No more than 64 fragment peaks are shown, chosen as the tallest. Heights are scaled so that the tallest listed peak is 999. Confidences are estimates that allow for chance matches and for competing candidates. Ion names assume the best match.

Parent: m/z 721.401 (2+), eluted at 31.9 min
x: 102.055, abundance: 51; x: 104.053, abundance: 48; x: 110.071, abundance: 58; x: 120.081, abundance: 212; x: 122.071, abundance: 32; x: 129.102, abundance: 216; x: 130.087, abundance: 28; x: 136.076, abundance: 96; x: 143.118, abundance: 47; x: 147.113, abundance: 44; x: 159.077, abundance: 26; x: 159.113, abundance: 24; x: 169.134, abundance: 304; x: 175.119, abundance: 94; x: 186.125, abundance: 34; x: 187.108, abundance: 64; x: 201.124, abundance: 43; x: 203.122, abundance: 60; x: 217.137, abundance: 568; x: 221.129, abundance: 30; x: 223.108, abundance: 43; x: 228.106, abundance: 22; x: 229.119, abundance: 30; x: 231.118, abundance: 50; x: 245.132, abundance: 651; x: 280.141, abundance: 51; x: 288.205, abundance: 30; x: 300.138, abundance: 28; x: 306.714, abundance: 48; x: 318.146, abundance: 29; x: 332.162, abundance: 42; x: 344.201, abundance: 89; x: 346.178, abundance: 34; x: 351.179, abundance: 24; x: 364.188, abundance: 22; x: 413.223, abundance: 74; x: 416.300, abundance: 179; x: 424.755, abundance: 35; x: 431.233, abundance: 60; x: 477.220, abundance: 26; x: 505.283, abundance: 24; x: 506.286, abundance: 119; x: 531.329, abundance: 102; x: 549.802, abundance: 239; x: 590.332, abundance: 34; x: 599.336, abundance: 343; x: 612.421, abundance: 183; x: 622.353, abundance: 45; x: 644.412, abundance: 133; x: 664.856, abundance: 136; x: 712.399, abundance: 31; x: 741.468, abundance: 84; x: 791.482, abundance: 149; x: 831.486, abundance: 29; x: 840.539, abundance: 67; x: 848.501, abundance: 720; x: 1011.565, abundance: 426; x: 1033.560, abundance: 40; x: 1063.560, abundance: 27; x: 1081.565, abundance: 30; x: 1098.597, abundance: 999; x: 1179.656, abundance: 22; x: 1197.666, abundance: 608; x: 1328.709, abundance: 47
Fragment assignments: 175.119 -> y1, 288.205 -> y2, 416.300 -> y3, 531.329 -> y4, 644.412 -> y5, 791.482 -> y6, 848.501 -> y7, 424.755 -> y7^2, 1011.565 -> y8, 506.286 -> y8^2, 1098.597 -> y9, 549.802 -> y9^2, 1197.666 -> y10, 599.336 -> y10^2, 1328.709 -> y11, 664.856 -> y11^2, 245.132 -> b2, 344.201 -> b3, 431.233 -> b4, 1081.565 -> y9-NH3, 1179.656 -> y10-H2O, 590.332 -> y10-H2O^2, 413.223 -> b4-H2O, 217.137 -> a2, 712.399 -> parent-H2O^2, 159.113 -> internal-VS-CO, 187.108 -> internal-VS, 201.124 -> internal-ID-CO, 203.122 -> internal-MV-CO, 229.119 -> internal-ID, 231.118 -> internal-MV, 300.138 -> internal-MVS-H2O, 318.146 -> internal-MVS, 104.053 -> immonium M, 120.081 -> immonium F, 136.076 -> immonium Y
Peptide candidates:
#1 LMVSYGFIDKIR (confidence 0.99)
Monoisotopic mass: 1440.7799 Da
Bond coverage: 11 of 11
Source protein: Pyridoxal 5'-phosphate synthase subunit PdxT (pdxT, P0C036)
Location: 55-66
Protein's organism: Methanococcus maripaludis
Neutral mass: 1440.787 Da
Order not fixed by the main ion series: none

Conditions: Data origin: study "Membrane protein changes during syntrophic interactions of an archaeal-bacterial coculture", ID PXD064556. The study covers Nitratidesulfovibrio vulgaris str. Hildenborough and Methanococcus maripaludis S2. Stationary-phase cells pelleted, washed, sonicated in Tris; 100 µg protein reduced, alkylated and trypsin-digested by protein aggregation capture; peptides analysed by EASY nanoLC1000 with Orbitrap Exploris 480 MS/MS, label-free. Experimental condition: treatment: monoculture; material: whole cells; medium: CCMA medium, anaerobic, 37 °C; time: stationary phase. Digestion of the proteins employed trypsin. Acquisition details: instrument Orbitrap Exploris 480, fragmentation HCD.